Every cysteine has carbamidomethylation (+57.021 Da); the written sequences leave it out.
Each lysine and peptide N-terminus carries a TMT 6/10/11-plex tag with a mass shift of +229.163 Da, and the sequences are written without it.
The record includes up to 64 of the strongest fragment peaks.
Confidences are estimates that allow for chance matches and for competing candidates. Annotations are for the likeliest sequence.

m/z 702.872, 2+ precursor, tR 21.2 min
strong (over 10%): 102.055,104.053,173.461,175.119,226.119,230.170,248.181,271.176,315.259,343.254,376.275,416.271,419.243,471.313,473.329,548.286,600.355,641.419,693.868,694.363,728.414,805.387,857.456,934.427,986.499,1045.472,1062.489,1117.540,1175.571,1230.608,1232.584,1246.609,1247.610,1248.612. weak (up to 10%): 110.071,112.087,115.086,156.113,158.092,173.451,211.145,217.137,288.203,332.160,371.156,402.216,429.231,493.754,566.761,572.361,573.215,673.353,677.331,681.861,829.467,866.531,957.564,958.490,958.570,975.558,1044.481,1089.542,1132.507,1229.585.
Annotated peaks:
imm E 102.055
imm M 104.053
imm R-NH3 112.087
y1-NH3 158.092
y1 175.119
tag ion 230.170
y2-NH3 271.176
y2 288.203
a1 315.259
b1 343.254
y3-NH3 402.216
y3 419.243
b2 471.313
y4 548.286
a3 572.361
b3 600.355
y5 677.331
precursor-H2O²⁺ 693.868
precursor-NH3²⁺ 694.363
b4 728.414
y6 805.387
a5 829.467
b5 857.456
y7 934.427
b6 986.499
y8-H2O 1044.481
y8 1062.489
a7 1089.542
b7 1117.540
Peptide call: LQEQEEMLR (confident, 99%)
Calculated mass: 1403.7282 Da; Neutral mass: 1403.729 Da; Stretches of unproven order: none

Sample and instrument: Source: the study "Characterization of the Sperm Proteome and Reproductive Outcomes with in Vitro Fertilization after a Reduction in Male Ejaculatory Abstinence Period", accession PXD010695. Derived from Homo sapiens. Sample details: material: sperm from semen; clinical group: normal. Proteins were digested with trypsin. The measurements used Orbitrap Fusion as the mass spectrometer and HCD for fragmentation.